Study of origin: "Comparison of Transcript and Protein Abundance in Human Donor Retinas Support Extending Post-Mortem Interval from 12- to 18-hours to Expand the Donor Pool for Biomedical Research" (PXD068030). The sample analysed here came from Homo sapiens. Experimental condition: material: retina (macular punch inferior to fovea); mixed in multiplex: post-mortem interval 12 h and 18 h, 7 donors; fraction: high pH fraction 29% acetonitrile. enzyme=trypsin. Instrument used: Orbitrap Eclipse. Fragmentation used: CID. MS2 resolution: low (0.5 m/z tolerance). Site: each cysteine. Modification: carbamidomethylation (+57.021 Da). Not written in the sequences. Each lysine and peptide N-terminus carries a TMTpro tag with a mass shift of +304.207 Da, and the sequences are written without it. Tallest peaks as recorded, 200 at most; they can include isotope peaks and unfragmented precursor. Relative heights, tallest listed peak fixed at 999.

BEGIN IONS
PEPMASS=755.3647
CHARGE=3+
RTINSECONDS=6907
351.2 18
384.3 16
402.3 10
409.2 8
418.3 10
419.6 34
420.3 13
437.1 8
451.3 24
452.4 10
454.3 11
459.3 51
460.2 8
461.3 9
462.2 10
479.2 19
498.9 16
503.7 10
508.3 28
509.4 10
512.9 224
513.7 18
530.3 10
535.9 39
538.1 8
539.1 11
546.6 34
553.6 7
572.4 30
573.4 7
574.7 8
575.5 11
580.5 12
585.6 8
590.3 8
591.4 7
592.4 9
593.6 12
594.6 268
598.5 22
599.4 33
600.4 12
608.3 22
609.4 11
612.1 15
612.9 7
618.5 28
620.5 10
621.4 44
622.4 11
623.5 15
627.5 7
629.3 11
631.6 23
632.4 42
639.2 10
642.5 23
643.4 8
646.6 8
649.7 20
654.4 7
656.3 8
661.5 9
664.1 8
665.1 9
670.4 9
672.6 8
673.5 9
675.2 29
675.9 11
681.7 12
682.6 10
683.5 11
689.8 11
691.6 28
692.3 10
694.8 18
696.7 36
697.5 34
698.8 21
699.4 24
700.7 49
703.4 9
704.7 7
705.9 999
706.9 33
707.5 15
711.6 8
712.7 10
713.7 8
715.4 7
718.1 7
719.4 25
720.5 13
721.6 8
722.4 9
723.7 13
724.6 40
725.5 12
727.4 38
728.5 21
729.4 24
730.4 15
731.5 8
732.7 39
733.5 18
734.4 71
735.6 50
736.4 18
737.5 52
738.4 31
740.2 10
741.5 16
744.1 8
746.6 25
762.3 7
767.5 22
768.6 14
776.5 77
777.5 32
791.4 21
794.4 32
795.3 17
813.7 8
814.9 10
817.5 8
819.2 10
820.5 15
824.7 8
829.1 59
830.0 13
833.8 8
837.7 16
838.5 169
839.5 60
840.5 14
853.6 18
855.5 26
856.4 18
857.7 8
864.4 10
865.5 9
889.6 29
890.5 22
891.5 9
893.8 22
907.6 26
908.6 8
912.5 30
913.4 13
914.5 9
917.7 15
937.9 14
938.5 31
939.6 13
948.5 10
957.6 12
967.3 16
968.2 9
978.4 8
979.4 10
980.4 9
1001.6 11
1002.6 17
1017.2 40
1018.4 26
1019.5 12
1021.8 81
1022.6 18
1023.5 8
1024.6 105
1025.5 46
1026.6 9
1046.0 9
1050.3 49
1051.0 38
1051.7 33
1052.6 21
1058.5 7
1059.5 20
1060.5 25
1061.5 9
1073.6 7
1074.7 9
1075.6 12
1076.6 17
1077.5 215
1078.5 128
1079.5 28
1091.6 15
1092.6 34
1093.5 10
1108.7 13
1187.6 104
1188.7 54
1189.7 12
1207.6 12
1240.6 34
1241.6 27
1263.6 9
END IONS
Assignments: 608.3 (y5); 794.4 (y6 +W); 1077.5 (y8 +PW); 1240.6 (y9 +Y); 767.5 (b4); 838.5 (b5 +A); 1024.6 (b6 +W); 512.9 (b6++); 1187.6 (b7 +Y); 594.6 (b7++); 1021.8 (b13++); 609.4 (y5 13C); 768.6 (b4 13C); 795.3 (y6 13C); 839.5 (b5 13C); 1025.5 (b6 13C); 1078.5 (y8 13C); 1188.7 (b7 13C); 1241.6 (y9 13C)
Shortlist:
  YVEAAWYPWWEQQGF, probable
Mods: only the fixed ones
Chemical formula: C106[13C]7H143N21[15N]2O27
Share of listed intensity explained: 28%
Backbone bonds with an ion: 7 of 14
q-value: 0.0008
From protein: Valine--tRNA ligase (VARS1, P26640)
Measured neutral mass: 2263.072 Da
Stretches of unproven order: Y1-A4, P8-W9, E11-Q13, G14-F15